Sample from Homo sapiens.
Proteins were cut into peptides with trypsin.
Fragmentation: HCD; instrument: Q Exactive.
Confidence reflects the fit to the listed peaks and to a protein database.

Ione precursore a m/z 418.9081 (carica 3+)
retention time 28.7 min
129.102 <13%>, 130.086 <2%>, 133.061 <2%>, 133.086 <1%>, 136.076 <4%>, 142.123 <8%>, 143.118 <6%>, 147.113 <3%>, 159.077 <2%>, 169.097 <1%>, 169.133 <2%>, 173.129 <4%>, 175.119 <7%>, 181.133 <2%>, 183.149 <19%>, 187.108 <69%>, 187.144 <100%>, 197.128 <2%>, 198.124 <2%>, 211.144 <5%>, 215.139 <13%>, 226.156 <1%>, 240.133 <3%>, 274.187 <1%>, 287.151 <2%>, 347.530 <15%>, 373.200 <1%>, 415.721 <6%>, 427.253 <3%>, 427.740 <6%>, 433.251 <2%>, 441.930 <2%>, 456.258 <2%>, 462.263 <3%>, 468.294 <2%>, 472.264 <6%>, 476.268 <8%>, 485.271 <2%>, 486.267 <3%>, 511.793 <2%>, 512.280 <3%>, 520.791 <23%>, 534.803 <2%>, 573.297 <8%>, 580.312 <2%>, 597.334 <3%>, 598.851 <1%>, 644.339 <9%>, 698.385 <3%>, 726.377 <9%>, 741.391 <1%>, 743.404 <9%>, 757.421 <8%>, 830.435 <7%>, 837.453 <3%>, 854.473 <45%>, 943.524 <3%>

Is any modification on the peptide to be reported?
Nope.

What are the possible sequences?
TIPITREEKPA (confident, 98%)

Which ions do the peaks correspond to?
187.108 y2 | 573.297 y5 | 287.151 y5^2+ | 830.435 y7 | 415.721 y7^2+ | 943.524 y8 | 472.264 y8^2+ | 520.791 y9^2+ | 347.530 y9^3+ | 215.139 b2 | 534.803 b9^2+ | 169.097 y2-18 | 511.793 y9-18^2+ | 512.280 y9-17^2+ | 197.128 b2-18 | 187.144 a2 | 183.149 int IP-28 | 211.144 int IP | 226.156 int KP | 468.294 int PITR | 597.334 int PITRE | 726.377 int PITREE